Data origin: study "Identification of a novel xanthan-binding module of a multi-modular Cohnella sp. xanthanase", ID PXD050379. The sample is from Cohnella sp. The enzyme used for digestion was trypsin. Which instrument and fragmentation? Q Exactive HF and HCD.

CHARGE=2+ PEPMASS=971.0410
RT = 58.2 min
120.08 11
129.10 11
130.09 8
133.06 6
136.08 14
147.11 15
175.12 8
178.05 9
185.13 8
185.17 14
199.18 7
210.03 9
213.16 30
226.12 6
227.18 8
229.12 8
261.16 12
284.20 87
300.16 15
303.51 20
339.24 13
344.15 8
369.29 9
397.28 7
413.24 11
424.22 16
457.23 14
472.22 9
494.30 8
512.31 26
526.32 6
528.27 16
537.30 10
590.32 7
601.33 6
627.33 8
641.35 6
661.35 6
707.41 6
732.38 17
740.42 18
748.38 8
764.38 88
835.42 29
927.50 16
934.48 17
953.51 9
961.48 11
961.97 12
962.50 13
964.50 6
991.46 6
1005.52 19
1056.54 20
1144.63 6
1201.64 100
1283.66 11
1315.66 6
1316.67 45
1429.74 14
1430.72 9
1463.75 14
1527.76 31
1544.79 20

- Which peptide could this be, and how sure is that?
  VLALDLDPVAVSSATENVK, almost certain, 99%

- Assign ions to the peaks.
  129.10 y(1)-H2O; 130.09 y(1)-NH3; 147.11 y(1); 185.13 int LA; 185.17 a(2); 213.16 b(2); 229.12 int LD; 284.20 b(3); 300.16 int ALD; 344.15 int DLD; 369.29 a(4); 397.28 b(4); 413.24 int LALD; 457.23 int LDLD; 494.30 b(5)-H2O; 512.31 b(5); 590.32 y(5); 601.33 y(12)++; 661.35 y(6); 740.42 b(7); 748.38 y(7); 764.38 y(15)-NH3++; 835.42 y(8); 934.48 y(9); 1005.52 y(10); 1201.64 y(12); 1316.67 y(13); 1429.74 y(14); 1527.76 y(15)-NH3; 1544.79 y(15)

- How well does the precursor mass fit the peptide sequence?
  Error in ppm: +10.7 (calculated m/z 971.0306).

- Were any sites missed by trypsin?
  Zero.

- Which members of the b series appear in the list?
  b2, b3, b4, b5 and b7.